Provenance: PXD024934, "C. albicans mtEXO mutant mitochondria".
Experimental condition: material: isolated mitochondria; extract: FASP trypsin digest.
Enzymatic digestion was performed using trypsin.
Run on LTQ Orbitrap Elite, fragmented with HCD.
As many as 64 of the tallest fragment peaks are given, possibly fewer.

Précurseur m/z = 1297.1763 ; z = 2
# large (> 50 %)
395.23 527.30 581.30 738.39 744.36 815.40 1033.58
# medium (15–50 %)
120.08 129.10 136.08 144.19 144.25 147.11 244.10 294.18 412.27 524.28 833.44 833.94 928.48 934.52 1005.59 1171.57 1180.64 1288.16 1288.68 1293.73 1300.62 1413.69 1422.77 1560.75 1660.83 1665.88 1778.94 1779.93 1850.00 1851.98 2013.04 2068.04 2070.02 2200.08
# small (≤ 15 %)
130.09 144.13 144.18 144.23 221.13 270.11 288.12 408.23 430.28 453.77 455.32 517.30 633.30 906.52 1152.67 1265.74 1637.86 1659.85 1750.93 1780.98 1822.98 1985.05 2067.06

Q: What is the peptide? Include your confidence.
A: {"AAIRDPNPVVFLENEIAYGETFK": 0.99}

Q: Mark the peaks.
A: imm(F) at 120.08, y1-H2O at 129.10, y1-NH3 at 130.09, imm(Y) at 136.08, y1 at 147.11, internal EN at 244.10, internal GET-H2O at 270.11, internal GET at 288.12, y2 at 294.18, y3 at 395.23, internal PNPV at 408.23, b4 at 412.27, y4 at 524.28, b5 at 527.30, y5 at 581.30, b7 at 738.39, y6 at 744.36, y7 at 815.40, b15²⁺ at 833.44, b15²⁺ 13C at 833.94, a9 at 906.52, y8 at 928.48, b9 at 934.52, a10 at 1005.59, b10 at 1033.58, y10 at 1171.57, b11 at 1180.64, parent-H2O²⁺ at 1288.16, parent-NH3²⁺ at 1288.68, b12 at 1293.73, y11 at 1300.62, y12 at 1413.69, b13 at 1422.77, y13 at 1560.75, y14 at 1659.85, b15 at 1665.88, b16 at 1778.94, b17 at 1850.00, b18 at 2013.04, y18 at 2067.06